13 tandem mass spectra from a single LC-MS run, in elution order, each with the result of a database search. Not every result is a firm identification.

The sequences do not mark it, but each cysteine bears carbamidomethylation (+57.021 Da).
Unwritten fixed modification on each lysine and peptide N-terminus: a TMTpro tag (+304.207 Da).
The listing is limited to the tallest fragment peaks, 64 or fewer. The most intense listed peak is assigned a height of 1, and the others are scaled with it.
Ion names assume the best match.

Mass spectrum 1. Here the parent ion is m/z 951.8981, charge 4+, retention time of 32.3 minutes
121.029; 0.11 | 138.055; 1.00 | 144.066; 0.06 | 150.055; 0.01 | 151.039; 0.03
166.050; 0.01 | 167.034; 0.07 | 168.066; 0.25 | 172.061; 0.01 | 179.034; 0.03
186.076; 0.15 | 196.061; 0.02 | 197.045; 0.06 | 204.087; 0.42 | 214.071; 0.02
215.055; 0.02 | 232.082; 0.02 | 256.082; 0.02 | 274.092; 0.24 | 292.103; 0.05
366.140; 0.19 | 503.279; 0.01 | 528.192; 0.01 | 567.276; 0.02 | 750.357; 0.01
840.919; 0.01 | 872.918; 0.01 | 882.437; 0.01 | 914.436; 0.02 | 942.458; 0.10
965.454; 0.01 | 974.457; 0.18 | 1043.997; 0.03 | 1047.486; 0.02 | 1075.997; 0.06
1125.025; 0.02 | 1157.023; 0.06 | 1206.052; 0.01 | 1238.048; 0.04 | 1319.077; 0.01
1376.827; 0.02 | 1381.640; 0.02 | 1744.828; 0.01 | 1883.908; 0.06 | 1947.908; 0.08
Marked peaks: none
Peptide matches: none found

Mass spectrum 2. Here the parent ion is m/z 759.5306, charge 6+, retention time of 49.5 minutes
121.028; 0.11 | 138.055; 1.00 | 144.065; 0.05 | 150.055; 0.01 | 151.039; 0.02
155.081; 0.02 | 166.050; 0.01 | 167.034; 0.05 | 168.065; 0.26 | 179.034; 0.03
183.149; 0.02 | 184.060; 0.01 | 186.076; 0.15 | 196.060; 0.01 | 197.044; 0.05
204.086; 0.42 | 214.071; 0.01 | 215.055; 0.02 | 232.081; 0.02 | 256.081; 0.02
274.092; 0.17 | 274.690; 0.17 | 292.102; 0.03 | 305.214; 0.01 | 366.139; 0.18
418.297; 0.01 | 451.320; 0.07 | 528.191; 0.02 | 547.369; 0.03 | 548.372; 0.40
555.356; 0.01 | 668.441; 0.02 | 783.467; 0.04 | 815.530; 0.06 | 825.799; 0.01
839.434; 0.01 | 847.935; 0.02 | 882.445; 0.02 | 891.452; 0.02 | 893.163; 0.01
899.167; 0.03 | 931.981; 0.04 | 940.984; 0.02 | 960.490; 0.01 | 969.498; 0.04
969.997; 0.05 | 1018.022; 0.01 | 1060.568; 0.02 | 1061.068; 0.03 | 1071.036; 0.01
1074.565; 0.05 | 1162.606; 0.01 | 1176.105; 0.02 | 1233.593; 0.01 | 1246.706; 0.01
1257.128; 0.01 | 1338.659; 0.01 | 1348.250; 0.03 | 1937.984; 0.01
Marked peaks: none
Peptide matches: unidentified

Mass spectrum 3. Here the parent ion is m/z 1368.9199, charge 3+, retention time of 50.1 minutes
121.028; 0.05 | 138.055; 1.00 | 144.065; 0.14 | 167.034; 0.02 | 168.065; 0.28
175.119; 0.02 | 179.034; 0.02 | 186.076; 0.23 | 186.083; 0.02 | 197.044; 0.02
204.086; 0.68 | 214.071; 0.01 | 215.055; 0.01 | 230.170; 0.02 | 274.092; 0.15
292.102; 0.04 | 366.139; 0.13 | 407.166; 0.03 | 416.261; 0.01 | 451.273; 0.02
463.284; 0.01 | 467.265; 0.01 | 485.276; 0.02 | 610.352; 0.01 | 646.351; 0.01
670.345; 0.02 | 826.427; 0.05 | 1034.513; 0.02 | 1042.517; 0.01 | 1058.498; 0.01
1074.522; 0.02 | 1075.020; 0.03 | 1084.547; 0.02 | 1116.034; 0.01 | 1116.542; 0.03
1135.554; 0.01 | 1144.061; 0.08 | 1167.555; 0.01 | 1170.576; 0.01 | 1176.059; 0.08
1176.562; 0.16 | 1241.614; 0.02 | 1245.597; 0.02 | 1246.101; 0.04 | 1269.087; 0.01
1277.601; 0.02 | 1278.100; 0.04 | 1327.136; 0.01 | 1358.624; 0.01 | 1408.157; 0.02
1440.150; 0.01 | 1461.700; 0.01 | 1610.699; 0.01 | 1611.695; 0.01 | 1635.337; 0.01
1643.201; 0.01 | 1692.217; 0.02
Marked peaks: HexNAc fragment = 138.06, HexNAc = 204.09, HexNAc-2H2O = 168.07, HexNAc-H2O = 186.08, Y1(2+)+i = 1176.56, NeuAc-H2O = 274.09, HexNAc fragment = 144.07, HexHexNAc = 366.14, Y1(2+) = 1176.06, b5 = 826.43, Y2(2+)+i = 1278.10, NeuAc = 292.10, y1 = 175.12, Y2(2+) = 1277.60, b9 = 1241.61, y9-NH3 = 1074.52, b8 = 1170.58, b3 = 610.35, y5 = 646.35, Y3(2+) = 1358.62, b2 = 463.28, y3 = 416.26
Peptide matches: {"GTFTDCALAN[+1954.7036]M[+15.9949]TEQIR with an M+2 precursor": 0.90}
Modified residues: an N-glycan of composition HexNAc5Hex4NeuAc1 on N10 and oxidation on M11 | Share of listed intensity explained: 82% | Protein's organism: Homo sapiens

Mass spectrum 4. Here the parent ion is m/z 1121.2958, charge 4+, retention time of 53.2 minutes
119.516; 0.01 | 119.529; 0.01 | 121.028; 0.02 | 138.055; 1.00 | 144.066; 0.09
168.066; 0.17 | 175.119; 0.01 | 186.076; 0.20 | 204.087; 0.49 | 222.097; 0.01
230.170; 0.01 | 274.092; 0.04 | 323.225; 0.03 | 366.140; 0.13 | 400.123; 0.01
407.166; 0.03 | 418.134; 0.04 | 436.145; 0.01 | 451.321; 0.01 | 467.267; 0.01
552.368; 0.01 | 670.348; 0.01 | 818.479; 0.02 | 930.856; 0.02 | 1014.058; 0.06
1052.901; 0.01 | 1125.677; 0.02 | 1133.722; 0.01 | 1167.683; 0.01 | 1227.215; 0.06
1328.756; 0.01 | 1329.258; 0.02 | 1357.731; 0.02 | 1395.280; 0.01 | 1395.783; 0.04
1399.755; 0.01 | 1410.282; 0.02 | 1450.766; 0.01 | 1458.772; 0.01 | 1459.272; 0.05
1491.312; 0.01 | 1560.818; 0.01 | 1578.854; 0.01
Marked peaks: HexNAc fragment = 138.06, HexNAc = 204.09, HexNAc-H2O = 186.08, HexNAc-2H2O = 168.07, HexHexNAc = 366.14, HexNAc fragment = 144.07, Y1(2+) = 1227.22, Y2(2+)+i = 1329.26, Y0(2+) = 1125.68, Y1(3+) = 818.48, y2 = 552.37, y1 = 451.32, b7 = 1133.72, Y2(2+) = 1328.76
Peptide matches: {"LLQVVYLHSNN[+2231.8197]ITK": 0.90}
Modified residues: an N-glycan of composition HexNAc7Hex5 on N11 | Share of listed intensity explained: 79% | Protein's organism: Homo sapiens

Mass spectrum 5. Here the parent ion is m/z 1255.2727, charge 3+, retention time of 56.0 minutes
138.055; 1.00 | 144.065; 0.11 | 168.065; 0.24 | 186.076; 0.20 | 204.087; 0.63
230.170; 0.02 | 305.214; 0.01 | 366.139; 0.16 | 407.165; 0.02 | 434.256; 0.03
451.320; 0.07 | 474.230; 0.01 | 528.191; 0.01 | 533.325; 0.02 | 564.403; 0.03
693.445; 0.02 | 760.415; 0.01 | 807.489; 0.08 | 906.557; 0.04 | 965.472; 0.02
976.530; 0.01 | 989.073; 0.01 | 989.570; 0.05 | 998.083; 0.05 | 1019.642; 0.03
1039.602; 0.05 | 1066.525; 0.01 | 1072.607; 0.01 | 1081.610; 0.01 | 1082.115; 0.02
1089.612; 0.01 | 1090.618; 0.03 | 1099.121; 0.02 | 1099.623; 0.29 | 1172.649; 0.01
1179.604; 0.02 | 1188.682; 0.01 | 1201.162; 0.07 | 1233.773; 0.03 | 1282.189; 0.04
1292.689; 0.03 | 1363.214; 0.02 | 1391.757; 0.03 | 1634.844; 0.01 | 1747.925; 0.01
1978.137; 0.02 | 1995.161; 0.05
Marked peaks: HexNAc fragment = 138.06, HexNAc = 204.09, Y1(2+) = 1099.62, HexNAc-2H2O = 168.07, HexNAc-H2O = 186.08, HexHexNAc = 366.14, HexNAc fragment = 144.07, y4 = 807.49, Y2(2+) = 1201.16, y1 = 451.32, Y0(2+) = 998.08, Y0 = 1995.16, y5 = 906.56, Y3(2+) = 1282.19, y2 = 564.40, y6 = 1019.64, y8 = 1233.77, b1 = 434.26, Y4(2+) = 1363.21, b2 = 533.33, y3 = 693.45, b7 = 1089.61, Y1+Fuc(2+) = 1172.65, Hex2HexNAc = 528.19, intact tag = 305.21, b8 = 1188.68, b6 = 976.53
Peptide matches: {"EVN[+1768.6395]DTLLVNELK": 0.90}
Modified residues: an N-glycan of composition HexNAc4Hex5Fuc1 on N3 | Share of listed intensity explained: 89% | Protein's organism: Homo sapiens

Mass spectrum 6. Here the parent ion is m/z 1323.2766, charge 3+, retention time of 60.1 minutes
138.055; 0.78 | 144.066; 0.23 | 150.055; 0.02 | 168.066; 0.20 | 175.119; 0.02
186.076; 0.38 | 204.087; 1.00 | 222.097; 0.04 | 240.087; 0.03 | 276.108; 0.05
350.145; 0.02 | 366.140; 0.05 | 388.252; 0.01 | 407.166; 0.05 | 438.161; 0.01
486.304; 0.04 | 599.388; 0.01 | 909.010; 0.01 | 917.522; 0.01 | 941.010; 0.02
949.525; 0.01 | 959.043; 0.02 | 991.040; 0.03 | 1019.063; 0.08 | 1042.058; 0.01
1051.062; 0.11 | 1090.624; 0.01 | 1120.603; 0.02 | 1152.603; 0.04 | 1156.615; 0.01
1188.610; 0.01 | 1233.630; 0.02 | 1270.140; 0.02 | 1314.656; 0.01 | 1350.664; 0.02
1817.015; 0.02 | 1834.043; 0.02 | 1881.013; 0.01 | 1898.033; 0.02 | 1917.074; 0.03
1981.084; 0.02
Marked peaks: HexNAc = 204.09, HexNAc fragment = 138.06, HexNAc-H2O = 186.08, HexNAc fragment = 144.07, HexNAc-2H2O = 168.07, Y1(2+) = 1051.06, HexHexNAc = 366.14, y4 = 486.30, y1 = 175.12, Y3(2+) = 1233.63, Y0 = 1898.03, y10 = 1090.62, Y0(2+) = 949.53, Y4(2+) = 1314.66, y5 = 599.39
Peptide matches: {"M[+15.9949]IEN[+2069.7669]GSLSFLPTLR": 0.90}
Modified residues: oxidation on M1 and an N-glycan of composition HexNAc7Hex4 on N4 | Share of listed intensity explained: 81% | Protein's organism: Homo sapiens

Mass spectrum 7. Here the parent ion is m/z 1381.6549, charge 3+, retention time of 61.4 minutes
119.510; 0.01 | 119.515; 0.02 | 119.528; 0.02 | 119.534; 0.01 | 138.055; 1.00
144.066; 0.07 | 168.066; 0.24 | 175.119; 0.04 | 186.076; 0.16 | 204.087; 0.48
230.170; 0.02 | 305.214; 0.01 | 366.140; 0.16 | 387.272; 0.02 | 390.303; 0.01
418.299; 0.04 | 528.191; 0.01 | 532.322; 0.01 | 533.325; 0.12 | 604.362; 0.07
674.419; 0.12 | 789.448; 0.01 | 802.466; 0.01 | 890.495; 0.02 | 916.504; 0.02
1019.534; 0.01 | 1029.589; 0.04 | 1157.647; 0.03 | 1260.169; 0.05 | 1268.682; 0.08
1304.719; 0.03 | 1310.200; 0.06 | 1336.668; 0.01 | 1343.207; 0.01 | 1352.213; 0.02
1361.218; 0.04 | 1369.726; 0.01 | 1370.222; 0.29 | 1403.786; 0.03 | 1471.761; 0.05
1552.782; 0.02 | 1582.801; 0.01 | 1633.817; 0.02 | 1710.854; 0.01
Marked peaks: HexNAc fragment = 138.06, HexNAc = 204.09, Y1(2+) = 1370.22, HexNAc-2H2O = 168.07, HexNAc-H2O = 186.08, HexHexNAc = 366.14, y6 = 674.42, b2 = 533.33, Y0(2+) = 1268.68, b3 = 604.36, HexNAc fragment = 144.07, Y2(2+) = 1471.76, y1 = 175.12, b1 = 418.30, b7 = 1029.59, b8 = 1157.65, b9 = 1304.72, b10 = 1403.79, Y3(2+) = 1552.78, y8 = 890.50, b6 = 916.50, y3 = 387.27, Y4(2+) = 1633.82, a1 = 390.30, intact tag = 305.21, Hex2HexNAc = 528.19, y7 = 789.45, y9 = 1019.53, b5 = 802.47
Peptide matches: {"LDAPTNLQFVNETDSTVLVR plus an N-glycan near 1607 Da; its composition is open": 0.90}

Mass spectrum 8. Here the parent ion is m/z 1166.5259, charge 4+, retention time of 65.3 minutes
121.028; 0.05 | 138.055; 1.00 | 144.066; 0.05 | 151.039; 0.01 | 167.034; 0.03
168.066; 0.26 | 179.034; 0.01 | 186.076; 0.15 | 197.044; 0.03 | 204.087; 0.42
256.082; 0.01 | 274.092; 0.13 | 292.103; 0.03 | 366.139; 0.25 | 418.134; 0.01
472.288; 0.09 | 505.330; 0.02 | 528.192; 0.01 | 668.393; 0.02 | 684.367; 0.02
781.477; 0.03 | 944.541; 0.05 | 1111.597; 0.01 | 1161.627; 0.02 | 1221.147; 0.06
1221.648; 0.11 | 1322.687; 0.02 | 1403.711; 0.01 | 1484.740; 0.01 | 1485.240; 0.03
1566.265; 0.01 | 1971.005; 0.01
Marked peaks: HexNAc fragment = 138.06, HexNAc = 204.09, HexNAc-2H2O = 168.07, HexHexNAc = 366.14, HexNAc-H2O = 186.08, NeuAc-H2O = 274.09, Y1(2+)+i = 1221.65, y4 = 472.29, Y1(2+) = 1221.15, HexNAc fragment = 144.07, b5 = 944.54, Y4(2+)+i = 1485.24, b4 = 781.48, NeuAc = 292.10, Y2(2+) = 1322.69, b3 = 668.39, b2 = 505.33, y6 = 684.37, Y3(2+) = 1403.71, Y4(2+) = 1484.74, Hex2HexNAc = 528.19
Peptide matches: {"TVYLYPNQTGLPDPLSR plus an N-glycan near 2425 Da; its composition is open": 0.90}

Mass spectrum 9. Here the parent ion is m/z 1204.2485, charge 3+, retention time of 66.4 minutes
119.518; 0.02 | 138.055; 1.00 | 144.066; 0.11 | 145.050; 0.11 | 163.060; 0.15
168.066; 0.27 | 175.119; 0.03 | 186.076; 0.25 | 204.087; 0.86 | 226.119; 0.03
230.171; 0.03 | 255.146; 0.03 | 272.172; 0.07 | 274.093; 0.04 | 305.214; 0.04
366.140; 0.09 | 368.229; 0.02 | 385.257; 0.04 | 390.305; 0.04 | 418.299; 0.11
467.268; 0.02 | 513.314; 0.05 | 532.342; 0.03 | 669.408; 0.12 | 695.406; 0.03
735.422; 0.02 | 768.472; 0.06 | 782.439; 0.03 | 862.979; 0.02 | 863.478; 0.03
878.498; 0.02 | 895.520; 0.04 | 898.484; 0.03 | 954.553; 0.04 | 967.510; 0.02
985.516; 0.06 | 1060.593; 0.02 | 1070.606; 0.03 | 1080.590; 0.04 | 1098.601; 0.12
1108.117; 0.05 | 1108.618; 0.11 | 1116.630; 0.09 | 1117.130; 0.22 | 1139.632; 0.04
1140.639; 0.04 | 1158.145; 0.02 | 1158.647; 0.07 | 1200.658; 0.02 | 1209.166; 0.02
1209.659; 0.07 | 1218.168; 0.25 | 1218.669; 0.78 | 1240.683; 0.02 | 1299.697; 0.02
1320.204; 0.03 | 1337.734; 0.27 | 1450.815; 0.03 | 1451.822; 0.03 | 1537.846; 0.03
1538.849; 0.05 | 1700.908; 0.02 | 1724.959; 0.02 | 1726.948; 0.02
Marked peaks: HexNAc fragment = 138.06, HexNAc = 204.09, y12 = 1337.73, HexNAc-2H2O = 168.07, HexNAc-H2O = 186.08, Y1(2+) = 1218.17, Y0(2+)+i = 1117.13, y6 = 669.41, b1 = 418.30, HexNAc fragment = 144.07, HexHexNAc = 366.14, Y0(2+) = 1116.63, y2 = 272.17, y7 = 768.47, y4 = 513.31, y14+i = 1538.85, y3 = 385.26, y10+i = 1140.64, y8 = 954.55, a1 = 390.31, y10 = 1139.63, b5 = 895.52, intact tag = 305.21, b2 = 532.34, b4 = 782.44, y1 = 175.12, y13+i = 1451.82, b3 = 695.41, y13 = 1450.82, y2-NH3 = 255.15, y14 = 1537.85, y11 = 1240.68, y15 = 1700.91, b5-NH3 = 878.50, y3-NH3 = 368.23
Peptide matches: {"LN[+1378.4757]YSLPTGQWVGVQLPR": 0.90}
Modified residues: an N-glycan of composition HexNAc2Hex6 on N2 | Share of listed intensity explained: 69% | Protein's organism: Homo sapiens

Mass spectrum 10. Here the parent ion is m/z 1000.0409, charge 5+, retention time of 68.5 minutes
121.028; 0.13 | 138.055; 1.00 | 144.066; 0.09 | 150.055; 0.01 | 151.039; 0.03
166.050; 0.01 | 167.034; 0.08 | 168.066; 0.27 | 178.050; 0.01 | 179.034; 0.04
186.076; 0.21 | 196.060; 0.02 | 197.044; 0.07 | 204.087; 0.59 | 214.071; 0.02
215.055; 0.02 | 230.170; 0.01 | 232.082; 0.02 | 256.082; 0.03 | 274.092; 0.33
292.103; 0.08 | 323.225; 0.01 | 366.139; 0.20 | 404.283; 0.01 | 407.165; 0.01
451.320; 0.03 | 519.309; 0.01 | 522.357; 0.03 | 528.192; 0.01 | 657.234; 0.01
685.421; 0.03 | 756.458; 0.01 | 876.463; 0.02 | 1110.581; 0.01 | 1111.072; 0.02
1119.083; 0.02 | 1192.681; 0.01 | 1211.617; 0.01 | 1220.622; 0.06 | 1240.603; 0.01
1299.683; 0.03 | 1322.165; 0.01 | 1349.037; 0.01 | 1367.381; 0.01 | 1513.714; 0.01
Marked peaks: HexNAc fragment = 138.06, HexNAc = 204.09, NeuAc-H2O = 274.09, HexNAc-2H2O = 168.07, HexNAc-H2O = 186.08, HexHexNAc = 366.14, HexNAc fragment = 144.07, NeuAc = 292.10, Y1(2+) = 1220.62, y2 = 522.36, y1 = 451.32, y3 = 685.42, Y0(2+) = 1119.08, b5 = 876.46, HexHexNAcNeuAc = 657.23, Hex2HexNAc = 528.19, b2 = 519.31, b1 = 404.28, y4 = 756.46, Y2(2+) = 1322.17
Peptide matches: {"VDLEDFENNTAYAK, glycosylated (about 2758 Da of glycan, composition uncertain), taking the precursor as the M+1 isotope peak": 0.90}

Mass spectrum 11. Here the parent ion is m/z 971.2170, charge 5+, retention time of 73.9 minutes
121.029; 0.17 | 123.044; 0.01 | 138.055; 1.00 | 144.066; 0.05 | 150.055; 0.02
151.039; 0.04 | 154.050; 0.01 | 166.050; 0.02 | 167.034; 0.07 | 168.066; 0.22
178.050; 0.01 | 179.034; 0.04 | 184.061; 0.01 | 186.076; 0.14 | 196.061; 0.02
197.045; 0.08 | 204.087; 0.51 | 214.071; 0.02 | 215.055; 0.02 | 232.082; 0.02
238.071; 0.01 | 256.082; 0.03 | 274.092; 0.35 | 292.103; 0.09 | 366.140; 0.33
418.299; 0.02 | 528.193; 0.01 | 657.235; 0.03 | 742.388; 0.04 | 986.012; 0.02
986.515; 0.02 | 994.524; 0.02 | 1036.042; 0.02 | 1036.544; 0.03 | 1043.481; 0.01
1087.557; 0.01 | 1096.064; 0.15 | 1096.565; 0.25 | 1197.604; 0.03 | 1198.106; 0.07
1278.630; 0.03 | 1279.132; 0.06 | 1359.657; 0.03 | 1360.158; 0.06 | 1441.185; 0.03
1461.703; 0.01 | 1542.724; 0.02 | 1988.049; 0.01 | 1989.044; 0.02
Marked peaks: HexNAc fragment = 138.06, HexNAc = 204.09, HexHexNAc = 366.14, Y1(2+)+i = 1096.57, HexNAc-2H2O = 168.07, Y1(2+) = 1096.06, HexNAc-H2O = 186.08, Y2(2+)+i = 1198.11, Y3(2+)+i = 1279.13, Y4(2+)+i = 1360.16, HexNAc fragment = 144.07, y5 = 742.39, Y3(2+) = 1278.63, Y2(2+) = 1197.60, Y4(2+) = 1359.66, Y0(2+) = 994.52, Y0+i = 1989.04, b1 = 418.30, Hex2HexNAc = 528.19, y8 = 1043.48, Y0 = 1988.05
Peptide matches: {"LANLTQGEDQYYLR carrying about 2864 Da of N-glycan of unsettled composition": 0.90}

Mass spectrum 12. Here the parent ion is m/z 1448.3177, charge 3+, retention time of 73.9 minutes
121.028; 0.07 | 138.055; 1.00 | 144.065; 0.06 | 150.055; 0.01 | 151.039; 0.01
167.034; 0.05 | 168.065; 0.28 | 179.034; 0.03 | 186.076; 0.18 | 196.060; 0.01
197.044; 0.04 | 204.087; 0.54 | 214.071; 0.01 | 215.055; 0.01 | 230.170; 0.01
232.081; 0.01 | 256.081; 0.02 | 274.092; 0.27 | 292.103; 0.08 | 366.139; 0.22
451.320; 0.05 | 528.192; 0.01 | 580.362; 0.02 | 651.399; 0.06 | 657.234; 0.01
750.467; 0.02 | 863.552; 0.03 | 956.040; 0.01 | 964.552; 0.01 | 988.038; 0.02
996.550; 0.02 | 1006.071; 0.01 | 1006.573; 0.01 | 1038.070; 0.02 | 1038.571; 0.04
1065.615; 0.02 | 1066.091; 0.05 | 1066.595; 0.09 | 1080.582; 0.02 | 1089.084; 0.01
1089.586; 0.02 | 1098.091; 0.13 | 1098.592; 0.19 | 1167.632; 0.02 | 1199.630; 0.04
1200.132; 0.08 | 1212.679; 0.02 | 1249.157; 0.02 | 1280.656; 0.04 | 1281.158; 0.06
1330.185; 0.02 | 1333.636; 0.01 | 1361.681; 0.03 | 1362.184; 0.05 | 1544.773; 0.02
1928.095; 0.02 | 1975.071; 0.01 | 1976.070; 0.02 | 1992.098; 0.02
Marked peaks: HexNAc fragment = 138.06, HexNAc = 204.09, HexNAc-2H2O = 168.07, NeuAc-H2O = 274.09, HexHexNAc = 366.14, Y1(2+)+i = 1098.59, HexNAc-H2O = 186.08, Y1(2+) = 1098.09, Y2(2+)+i = 1200.13, NeuAc = 292.10, Y3(2+)+i = 1281.16, HexNAc fragment = 144.07, y3 = 651.40, Y4(2+)+i = 1362.18, y1 = 451.32, Y2(2+) = 1199.63, Y3(2+) = 1280.66, y5 = 863.55, Y4(2+) = 1361.68, y2 = 580.36, Y0(2+) = 996.55, Y0 = 1992.10, y7 = 1065.62, y8 = 1212.68, y4 = 750.47, Hex2HexNAc = 528.19, HexHexNAcNeuAc = 657.23
Peptide matches: {"NM[+15.9949]TLFSDLVAEK, glycosylated (about 2351 Da of glycan, composition uncertain)": 0.90}

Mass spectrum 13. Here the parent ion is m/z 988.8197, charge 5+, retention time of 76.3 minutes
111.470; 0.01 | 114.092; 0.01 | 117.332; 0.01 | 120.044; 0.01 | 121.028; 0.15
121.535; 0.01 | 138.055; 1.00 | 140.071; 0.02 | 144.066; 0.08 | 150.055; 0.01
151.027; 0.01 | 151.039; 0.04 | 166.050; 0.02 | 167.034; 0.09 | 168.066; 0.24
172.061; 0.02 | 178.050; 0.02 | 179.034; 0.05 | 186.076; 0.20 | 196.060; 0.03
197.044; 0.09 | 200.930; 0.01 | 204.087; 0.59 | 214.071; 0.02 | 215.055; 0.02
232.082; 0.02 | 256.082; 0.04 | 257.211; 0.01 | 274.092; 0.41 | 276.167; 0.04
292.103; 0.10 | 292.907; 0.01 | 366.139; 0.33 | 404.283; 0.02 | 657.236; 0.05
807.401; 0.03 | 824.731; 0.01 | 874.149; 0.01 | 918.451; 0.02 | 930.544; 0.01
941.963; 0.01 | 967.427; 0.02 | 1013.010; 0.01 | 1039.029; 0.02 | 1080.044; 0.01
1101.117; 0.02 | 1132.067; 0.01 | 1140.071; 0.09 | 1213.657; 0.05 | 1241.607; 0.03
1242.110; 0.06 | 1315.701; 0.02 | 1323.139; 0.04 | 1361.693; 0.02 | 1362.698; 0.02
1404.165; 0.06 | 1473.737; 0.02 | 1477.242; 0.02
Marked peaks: HexNAc fragment = 138.06, HexNAc = 204.09, HexHexNAc = 366.14, HexNAc-2H2O = 168.07, HexNAc-H2O = 186.08, Y1(2+) = 1140.07, HexNAc fragment = 144.07, Y2(2+)+i = 1242.11, y2 = 276.17, b4 = 807.40, Y2(2+) = 1241.61, b5 = 967.43, b1 = 404.28, b9+i = 1362.70, b9 = 1361.69
Peptide matches: {"VCQDCPLLAPLNDTR carrying about 2864 Da of N-glycan of unsettled composition": 0.90}

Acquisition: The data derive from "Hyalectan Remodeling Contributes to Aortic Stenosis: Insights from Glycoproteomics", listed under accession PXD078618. In terms of species, the sample is from Homo sapiens. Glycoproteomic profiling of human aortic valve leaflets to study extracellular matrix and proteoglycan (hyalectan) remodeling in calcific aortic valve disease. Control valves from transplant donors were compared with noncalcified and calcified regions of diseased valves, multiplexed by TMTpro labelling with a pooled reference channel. Conditions of this sample: material: aortic valve leaflet; extract: guanidine HCl extract, glycopeptide enriched (HILIC-Z); multiplexed groups: control valve, noncalcified and calcified regions of diseased valve, pooled reference. Proteolysis: trypsin. Precursors were fragmented using HCD; instrument: Orbitrap Ascend.